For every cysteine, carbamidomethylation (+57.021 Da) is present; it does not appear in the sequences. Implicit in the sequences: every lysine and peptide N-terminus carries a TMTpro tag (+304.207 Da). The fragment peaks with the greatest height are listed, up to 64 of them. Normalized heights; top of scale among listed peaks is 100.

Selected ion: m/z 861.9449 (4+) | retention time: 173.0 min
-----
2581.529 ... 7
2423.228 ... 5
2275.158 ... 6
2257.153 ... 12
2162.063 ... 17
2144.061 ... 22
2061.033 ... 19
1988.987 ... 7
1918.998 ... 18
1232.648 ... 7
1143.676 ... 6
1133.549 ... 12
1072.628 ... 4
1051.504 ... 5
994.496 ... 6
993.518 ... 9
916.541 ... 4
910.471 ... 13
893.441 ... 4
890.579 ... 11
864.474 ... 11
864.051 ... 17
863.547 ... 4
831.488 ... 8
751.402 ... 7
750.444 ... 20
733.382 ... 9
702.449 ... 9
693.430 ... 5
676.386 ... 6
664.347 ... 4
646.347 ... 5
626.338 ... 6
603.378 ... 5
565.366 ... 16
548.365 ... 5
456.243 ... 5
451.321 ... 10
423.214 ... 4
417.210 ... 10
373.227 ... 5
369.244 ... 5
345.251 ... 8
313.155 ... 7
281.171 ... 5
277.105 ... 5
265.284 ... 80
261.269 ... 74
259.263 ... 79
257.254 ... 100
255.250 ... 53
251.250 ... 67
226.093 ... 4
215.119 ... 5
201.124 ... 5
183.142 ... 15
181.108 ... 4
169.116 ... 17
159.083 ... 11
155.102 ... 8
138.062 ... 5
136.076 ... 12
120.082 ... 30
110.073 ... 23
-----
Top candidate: SANSSLEGTVTEMAVHAATIFLCGQNK
Certainty: 0.90
Mods: only the fixed ones; Precursor mass error: -4.9 ppm; Matched intensity: 26%; Cleavages seen: 12 of 26; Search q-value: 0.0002; Order not shown by the fragments: S1-S4, G8-A18, F21-L22
Fragment matches: 110.073 = immonium H | 120.082 = immonium F | 451.321 = y1 | 565.366 = y2 | 646.347 = b4-H2O | 664.347 = b4 | 676.386 = y3-NH3 | 693.430 = y3 | 733.382 = b5-H2O | 750.444 = y4 | 751.402 = b5 | 864.474 = b6 | 893.441 = y5-NH3 | 910.471 = y5 | 993.518 = b7 | 1232.648 = b10-H2O | 2061.033 = b18 | 2144.061 = b19-H2O | 2162.063 = b19 | 2257.153 = b20-H2O | 2275.158 = b20
Further peaks fit a co-eluting peptide: NLAVEQLALSAEFPVPLPVLR (3+, m/z 860.84): 603.378 = b3 | 702.449 = b4 | 831.488 = b5 | 890.579 = y8 | 1072.628 = b7 | 1143.676 = b8

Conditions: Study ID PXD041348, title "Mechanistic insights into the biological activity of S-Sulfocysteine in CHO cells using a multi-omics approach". The sample was prepared from Cricetulus griseus. Experimental condition: run type: fraction series; strain: CHO-K1 GS; material: cells; extract: tryptic peptides, high pH reversed-phase fraction; fraction: fraction 4. Protease: trypsin. Run on timsTOF Pro.